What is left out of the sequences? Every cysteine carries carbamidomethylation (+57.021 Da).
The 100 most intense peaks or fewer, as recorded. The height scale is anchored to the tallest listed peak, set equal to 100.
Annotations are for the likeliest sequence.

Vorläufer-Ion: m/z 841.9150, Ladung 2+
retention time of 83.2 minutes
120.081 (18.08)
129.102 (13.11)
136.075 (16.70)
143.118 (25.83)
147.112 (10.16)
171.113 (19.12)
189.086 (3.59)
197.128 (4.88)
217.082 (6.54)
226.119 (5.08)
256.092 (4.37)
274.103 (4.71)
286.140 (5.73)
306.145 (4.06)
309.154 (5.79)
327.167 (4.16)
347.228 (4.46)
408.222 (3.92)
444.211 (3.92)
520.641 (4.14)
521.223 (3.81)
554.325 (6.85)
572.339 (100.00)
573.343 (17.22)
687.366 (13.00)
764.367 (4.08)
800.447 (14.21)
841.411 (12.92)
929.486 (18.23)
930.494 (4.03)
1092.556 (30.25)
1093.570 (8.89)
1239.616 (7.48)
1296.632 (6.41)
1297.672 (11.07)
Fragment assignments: immonium F (120.081), y1-H2O (129.102), immonium Y (136.075), a2 (143.118), y1 (147.112), b2 (171.113), internal DT-CO (189.086), internal DT (217.082), internal PQ (226.119), internal DTG-H2O (256.092), internal DTG (274.103), b3 (286.140), internal TGF (306.145), internal PQT-H2O (309.154), internal PQT (327.167), y3 (347.228), b5 (444.211), internal YELD (521.223), y5-H2O (554.325), y5 (572.339), y5 M+1 (573.343), y6 (687.366), y7 (800.447), y8 (929.486), y8 M+1 (930.494), y9 (1092.556), y10 (1239.616), y11 (1296.632)
Possible peptides:
1) GLDTGFYELDPQTVK: confident, 99%
Theoretical neutral mass: 1681.8199 Da; Backbone bonds with an ion: 11 of 14; Measured neutral mass: 1681.815 Da

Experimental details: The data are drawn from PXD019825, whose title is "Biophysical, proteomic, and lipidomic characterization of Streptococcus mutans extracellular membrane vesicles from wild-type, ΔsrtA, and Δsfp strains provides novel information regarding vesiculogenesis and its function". Biological source: Streptococcus mutans serotype C. Sample details: material: cytoplasmic membrane; medium: Terleckyj defined medium; genotype: srtA deletion. The digest was prepared with trypsin. Acquired on Q Exactive HF.